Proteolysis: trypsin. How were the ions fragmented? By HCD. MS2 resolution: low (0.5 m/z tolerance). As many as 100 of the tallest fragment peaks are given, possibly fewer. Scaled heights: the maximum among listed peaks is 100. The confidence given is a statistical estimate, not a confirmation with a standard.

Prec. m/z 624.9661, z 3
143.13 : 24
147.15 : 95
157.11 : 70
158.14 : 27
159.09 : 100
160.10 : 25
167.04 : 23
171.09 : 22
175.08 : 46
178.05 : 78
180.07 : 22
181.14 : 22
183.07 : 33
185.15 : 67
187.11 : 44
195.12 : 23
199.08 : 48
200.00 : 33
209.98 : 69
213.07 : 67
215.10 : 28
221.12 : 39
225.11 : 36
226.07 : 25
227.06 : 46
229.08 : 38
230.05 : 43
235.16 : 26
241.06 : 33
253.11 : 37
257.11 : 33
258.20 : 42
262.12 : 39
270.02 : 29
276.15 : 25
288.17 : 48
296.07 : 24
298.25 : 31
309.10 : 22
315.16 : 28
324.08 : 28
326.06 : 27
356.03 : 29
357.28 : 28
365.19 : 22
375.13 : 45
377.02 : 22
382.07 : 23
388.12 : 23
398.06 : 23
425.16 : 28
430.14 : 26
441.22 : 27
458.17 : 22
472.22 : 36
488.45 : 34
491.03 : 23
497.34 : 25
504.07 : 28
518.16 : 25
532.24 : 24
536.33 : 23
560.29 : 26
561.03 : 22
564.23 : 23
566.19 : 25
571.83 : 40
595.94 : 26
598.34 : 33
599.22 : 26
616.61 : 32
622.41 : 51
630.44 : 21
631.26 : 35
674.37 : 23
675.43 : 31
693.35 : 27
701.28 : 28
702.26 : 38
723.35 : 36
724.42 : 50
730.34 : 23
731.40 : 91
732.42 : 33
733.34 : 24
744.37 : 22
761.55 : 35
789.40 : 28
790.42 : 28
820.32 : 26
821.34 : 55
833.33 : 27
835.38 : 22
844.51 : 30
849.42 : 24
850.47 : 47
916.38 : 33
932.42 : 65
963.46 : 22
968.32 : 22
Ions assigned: 175.08: y1 | 262.12: y2 | 375.13: y3 | 488.45: y4 | 731.40: y6 | 844.51: y7 | 258.20: b2 | 187.11: b3²⁺ | 631.26: b5 | 932.42: b7 | 571.83: b9²⁺ | 693.35: b11²⁺ | 157.11: y1-H2O | 230.05: a2 | 732.42: y6 iso1
Likeliest peptide: KEDEEE(+57.02)DPLDQLISR
Estimated confidence: 25%
Runners-up: KEDEEED(+57.02)PLDQLISR, probability 25%; (+57.02)-KEDEEEDPLDQLISR, probability 10%; something unlisted, probability 40%
The site of the modification is ambiguous.